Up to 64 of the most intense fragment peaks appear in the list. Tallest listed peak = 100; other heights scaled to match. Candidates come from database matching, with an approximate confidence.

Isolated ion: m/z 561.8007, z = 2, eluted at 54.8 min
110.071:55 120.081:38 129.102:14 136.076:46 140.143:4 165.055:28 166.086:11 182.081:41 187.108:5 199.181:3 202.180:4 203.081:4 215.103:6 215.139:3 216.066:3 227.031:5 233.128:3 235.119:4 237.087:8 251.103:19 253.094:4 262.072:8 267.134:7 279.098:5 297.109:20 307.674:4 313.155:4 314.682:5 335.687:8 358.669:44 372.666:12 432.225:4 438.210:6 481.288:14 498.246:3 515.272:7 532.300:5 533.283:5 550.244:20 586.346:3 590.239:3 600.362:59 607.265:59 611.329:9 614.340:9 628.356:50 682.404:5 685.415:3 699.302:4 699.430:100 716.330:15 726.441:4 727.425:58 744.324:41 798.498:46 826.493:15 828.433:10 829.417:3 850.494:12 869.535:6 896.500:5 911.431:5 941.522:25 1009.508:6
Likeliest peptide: LPRNFVVDY (confidence 0.99)
Mods: none | Precursor error: -0.1 ppm | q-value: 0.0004 | Observed mass: 1121.587 Da
Matched peaks: 120.081 -> Imm-F, 136.076 -> Imm-Y, 182.081 -> y1, 279.098 -> y2-H2O, 297.109 -> y2, 314.682 -> b5++, 481.288 -> b4, 515.272 -> int(PRNF), 600.362 -> a5, 611.329 -> b5-NH3, 614.340 -> int(PRNFV), 628.356 -> b5, 699.430 -> a6, 727.425 -> b6, 798.498 -> a7, 826.493 -> b7, 941.522 -> b8, 1009.508 -> y8

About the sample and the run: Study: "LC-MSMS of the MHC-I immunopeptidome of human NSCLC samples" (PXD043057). The sample is from Homo sapiens. Recorded for this sample: material: lung tumor tissue; clinical group: non-small cell lung carcinoma; extract: MHC class I immunoprecipitation (W6/32), eluted peptides. Protease digestion: not performed. Spectra from orbitrap.